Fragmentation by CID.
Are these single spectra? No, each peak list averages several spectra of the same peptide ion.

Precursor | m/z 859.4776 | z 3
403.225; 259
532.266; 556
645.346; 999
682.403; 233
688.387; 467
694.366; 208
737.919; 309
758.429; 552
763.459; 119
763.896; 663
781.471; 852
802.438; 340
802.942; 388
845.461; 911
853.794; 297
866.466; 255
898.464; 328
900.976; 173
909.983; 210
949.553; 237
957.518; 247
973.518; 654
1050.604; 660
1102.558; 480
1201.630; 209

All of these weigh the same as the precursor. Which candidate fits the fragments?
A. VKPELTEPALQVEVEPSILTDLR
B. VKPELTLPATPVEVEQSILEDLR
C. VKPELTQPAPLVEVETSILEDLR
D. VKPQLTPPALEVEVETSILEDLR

Option B, VKPELTLPATPVEVEQSILEDLR.

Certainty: very strong
Peak annotations:
403.225: y3
532.266: y4
645.346: y5
688.387: b13 2+
737.919: b14 2+
758.429: y6
763.459: b7-H2O
763.896: y13 2+
781.471: b7
802.438: b15 2+
802.942: b15 2+ 13C
845.461: y7
853.794: precursor-NH3 3+
866.466: b16 2+
898.464: y16 2+
900.976: b17-H2O 2+
909.983: b17 2+
949.553: b9
957.518: b18-H2O 2+
973.518: y8
1050.604: b10
1102.558: y9
1201.630: y10